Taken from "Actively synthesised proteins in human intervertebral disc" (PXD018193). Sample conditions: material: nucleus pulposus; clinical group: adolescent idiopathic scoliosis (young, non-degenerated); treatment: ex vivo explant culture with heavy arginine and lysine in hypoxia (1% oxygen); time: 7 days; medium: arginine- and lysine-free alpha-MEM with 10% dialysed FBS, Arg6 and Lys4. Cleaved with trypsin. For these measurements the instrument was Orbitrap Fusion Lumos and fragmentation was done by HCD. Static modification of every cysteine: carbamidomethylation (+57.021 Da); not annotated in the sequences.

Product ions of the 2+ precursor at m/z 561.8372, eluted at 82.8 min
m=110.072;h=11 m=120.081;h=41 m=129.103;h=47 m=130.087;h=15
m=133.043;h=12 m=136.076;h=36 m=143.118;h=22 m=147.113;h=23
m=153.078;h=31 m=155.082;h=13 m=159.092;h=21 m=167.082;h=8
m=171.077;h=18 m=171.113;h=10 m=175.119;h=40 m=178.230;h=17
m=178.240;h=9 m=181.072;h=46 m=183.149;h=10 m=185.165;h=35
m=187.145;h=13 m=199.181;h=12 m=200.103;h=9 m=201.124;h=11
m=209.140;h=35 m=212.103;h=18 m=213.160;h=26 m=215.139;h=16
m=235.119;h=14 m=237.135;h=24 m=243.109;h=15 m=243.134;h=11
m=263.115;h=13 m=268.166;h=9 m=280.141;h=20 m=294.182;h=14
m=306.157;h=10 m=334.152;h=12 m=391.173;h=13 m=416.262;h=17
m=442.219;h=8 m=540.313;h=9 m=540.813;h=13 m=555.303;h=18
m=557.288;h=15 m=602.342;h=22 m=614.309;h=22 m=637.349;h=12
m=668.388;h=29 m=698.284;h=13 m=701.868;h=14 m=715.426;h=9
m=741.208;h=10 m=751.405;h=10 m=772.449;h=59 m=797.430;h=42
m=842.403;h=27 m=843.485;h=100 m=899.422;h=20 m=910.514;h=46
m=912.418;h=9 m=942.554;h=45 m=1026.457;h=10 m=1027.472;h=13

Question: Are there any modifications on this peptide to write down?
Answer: Affirmative: a heavy SILAC label on R9.

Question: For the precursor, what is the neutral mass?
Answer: The neutral mass is 1121.660 Da, from (m/z − 1.00728) × 2.

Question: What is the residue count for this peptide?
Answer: 9 amino acid residues.

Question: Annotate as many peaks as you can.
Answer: 133.043 (C(cam) immonium); 185.165 (a2); 213.160 (b2); 442.219 (y3); 555.303 (y4); 668.388 (y5); 797.430 (y6); 910.514 (y7)

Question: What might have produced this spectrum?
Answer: VLIEILCTR(+6) (very strong)

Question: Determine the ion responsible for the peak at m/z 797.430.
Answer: The ion y6 accounts for m/z 797.430: the last 6 residues (EILCTR), charge 1+.

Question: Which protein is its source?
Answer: Annexin A7 (ANXA7, P20073), residues 279 to 287.

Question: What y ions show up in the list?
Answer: y3, y4, y5, y6 and y7.